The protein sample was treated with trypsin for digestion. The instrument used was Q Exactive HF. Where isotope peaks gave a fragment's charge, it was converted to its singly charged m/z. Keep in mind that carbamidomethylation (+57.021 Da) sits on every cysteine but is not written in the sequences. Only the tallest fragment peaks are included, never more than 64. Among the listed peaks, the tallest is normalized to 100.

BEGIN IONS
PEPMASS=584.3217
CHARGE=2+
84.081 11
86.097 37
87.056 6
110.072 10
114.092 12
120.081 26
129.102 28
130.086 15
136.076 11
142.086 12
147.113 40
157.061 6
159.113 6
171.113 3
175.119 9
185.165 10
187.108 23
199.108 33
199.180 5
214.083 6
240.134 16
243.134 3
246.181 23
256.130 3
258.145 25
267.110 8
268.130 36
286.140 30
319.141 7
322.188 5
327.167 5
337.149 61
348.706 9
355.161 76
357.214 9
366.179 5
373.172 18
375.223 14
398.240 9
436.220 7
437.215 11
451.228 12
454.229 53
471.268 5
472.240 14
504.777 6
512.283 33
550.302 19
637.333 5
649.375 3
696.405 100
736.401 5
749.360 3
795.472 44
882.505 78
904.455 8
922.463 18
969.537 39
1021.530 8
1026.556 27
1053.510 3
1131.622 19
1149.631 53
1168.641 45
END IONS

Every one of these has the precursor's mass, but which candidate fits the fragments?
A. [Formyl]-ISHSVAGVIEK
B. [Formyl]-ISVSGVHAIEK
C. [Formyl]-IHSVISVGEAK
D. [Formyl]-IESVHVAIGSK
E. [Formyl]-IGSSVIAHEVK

E
Matches (b and y ions) = 5 for A, 7 for B, 5 for C, 4 for D and 18 for E.

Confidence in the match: fairly confident
Interpreted peaks: 84.081 [imm(K-NH3)], 86.097 [imm(L/I)], 110.072 [imm(H)], 114.092 [a1], 129.102 [y1-H2O], 130.086 [y1-NH3], 142.086 [b1], 147.113 [y1], 159.113 [SV-CO internal], 171.113 [a2], 187.108 [SV internal], 199.108 [b2], 246.181 [y2], 258.145 [a3], 267.110 [HE internal], 268.130 [b3-H2O], 286.140 [b3], 322.188 [IAH internal], 348.706 [y6 2+], 355.161 [b4-H2O], 357.214 [y3-H2O], 366.179 [HEV internal], 373.172 [b4], 375.223 [y3], 398.240 [y7 2+], 437.215 [AHEV internal], 451.228 [IAHE internal], 454.229 [b5-H2O], 472.240 [b5], 504.777 [y10-H2O 2+], 512.283 [y4], 696.405 [y6], 795.472 [y7], 882.505 [y8], 904.455 [b9-H2O], 922.463 [b9], 969.537 [y9], 1021.530 [b10], 1026.556 [y10]